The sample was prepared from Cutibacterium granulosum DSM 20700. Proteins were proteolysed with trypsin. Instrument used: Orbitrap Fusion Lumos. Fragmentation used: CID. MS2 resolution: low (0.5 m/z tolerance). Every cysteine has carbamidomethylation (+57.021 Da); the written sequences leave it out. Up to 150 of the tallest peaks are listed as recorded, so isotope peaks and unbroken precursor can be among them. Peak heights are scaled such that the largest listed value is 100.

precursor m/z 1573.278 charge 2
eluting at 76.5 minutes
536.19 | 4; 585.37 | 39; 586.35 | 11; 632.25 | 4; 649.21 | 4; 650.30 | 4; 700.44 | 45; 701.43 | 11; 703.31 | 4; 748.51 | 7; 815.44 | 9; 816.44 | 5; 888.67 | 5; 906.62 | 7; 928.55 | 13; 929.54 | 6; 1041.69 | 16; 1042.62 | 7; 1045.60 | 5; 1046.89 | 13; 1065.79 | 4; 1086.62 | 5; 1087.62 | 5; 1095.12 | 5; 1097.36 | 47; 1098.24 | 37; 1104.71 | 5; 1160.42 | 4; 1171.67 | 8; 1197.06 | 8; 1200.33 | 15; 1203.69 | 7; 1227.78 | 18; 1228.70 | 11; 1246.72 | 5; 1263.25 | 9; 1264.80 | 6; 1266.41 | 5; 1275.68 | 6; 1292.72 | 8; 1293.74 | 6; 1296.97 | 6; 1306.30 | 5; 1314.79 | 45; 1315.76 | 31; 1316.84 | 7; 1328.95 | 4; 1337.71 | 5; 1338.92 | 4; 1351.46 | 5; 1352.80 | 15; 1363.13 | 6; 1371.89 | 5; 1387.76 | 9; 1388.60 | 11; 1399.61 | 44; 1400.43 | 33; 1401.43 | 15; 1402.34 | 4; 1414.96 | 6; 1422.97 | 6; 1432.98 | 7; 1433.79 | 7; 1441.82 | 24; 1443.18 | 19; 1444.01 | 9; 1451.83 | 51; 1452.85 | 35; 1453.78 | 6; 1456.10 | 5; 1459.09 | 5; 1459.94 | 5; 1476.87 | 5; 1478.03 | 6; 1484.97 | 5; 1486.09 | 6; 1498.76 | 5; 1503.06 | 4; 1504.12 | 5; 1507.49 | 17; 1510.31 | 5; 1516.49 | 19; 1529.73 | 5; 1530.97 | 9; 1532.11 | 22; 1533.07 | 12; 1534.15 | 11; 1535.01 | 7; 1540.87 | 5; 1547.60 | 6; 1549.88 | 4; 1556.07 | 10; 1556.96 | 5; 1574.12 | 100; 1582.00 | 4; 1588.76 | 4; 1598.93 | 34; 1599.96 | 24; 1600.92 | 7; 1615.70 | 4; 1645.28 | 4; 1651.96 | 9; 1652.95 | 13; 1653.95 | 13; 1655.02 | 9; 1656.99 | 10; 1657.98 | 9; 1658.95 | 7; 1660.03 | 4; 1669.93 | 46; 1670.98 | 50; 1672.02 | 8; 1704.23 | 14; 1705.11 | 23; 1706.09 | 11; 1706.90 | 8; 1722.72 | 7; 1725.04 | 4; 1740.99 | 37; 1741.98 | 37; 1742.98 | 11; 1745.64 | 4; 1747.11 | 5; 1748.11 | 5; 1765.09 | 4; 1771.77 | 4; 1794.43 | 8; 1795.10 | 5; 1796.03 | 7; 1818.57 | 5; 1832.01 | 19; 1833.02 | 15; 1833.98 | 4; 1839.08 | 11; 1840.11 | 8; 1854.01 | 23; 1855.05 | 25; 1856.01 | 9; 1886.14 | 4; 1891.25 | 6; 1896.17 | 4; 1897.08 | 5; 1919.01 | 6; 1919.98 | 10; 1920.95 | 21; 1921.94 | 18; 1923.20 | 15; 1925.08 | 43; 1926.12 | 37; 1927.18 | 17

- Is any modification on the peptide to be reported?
  The answer is no.

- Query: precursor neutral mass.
  Computed: 3144.541 Da. Method: (m/z − 1.00728) × 2.

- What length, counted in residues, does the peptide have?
  Residues: 29.

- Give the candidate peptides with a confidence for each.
  1) DEQYLVGTSEVALAAFHSGEILDDAELPR (very strong, 99%)

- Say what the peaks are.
  - b(4), 536.19
- y(5), 585.37
- y(5) M+1, 586.35
- b(5)-NH3, 632.25
- b(5), 649.21
- y(6), 700.44
- y(6) M+1, 701.43
- b(6), 748.51
- y(7), 815.44
- y(7) M+1, 816.44
- b(8), 906.62
- y(8), 928.55
- y(8) M+1, 929.54
- y(9), 1041.69
- y(9) M+1, 1042.62
- b(11)-H2O, 1203.69
- y(11), 1227.78
- y(11) M+1, 1228.70
- a(12), 1264.80
- b(12)-NH3, 1275.68
- b(12), 1292.72
- b(12) M+1, 1293.74
- y(12), 1314.79
- y(12) M+1, 1315.76
- b(13)-H2O, 1387.76
- y(13)-H2O, 1433.79
- y(13), 1451.83
- y(13) M+1, 1452.85
- b(14), 1476.87
- b(14) M+1, 1478.03
- y(14)-NH3, 1582.00
- y(14), 1598.93
- y(14) M+1, 1599.96
- y(15), 1669.93
- y(15) M+1, 1670.98
- y(16), 1740.99
- y(16) M+1, 1741.98
- b(17), 1832.01
- b(17) M+1, 1833.02
- y(17), 1854.01
- y(17) M+1, 1855.05
- b(18), 1919.01
- y(18), 1925.08
- y(18) M+1, 1926.12

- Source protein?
  Serine--tRNA ligase (serS, A0A9X5R0N1), residues 223 to 251.